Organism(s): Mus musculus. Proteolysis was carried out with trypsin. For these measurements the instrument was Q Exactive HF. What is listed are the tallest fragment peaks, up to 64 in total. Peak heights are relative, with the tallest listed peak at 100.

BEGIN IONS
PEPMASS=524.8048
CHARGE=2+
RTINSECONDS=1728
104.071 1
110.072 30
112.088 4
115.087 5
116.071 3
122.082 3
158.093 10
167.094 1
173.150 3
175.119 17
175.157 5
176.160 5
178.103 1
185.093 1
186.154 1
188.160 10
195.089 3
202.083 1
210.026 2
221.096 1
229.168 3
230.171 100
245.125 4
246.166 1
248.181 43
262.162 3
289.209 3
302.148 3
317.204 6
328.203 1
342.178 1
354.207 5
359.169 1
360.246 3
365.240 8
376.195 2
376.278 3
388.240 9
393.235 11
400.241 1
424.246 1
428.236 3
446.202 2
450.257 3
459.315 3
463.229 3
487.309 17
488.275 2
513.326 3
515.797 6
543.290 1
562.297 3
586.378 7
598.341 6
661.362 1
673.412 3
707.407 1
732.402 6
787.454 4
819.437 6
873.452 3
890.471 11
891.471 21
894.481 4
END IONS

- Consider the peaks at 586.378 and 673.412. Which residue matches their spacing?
  The two peaks differ by 87.034; this matches serine (S), residue mass 87.032.

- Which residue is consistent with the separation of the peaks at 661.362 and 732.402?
  Difference 71.040, in line with alanine (A) (residue mass 71.037).

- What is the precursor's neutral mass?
  First m/z − 1.00728, then × 2: 1047.595 Da.

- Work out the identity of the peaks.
  175.119 -> y1, 376.195 -> y4, 463.229 -> y5, 562.297 -> y6, 661.362 -> y7, 732.402 -> y8, 317.204 -> b1, 388.240 -> b2, 487.309 -> b3, 586.378 -> b4, 673.412 -> b5, 787.454 -> b7, 158.093 -> y1-17, 245.125 -> y2-17, 302.148 -> y3-17, 359.169 -> y4-17, 446.202 -> y5-17, 289.209 -> a1, 360.246 -> a2, 459.315 -> a3, 515.797 -> prec-18^2, 202.083 -> int(SGG), 112.088 -> imm R-17, 230.171 -> whole tag

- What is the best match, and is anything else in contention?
  (+229.16)-SAVVSGGSR, confident, 99%

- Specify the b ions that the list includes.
  b1, b2, b3, b4, b5 and b7.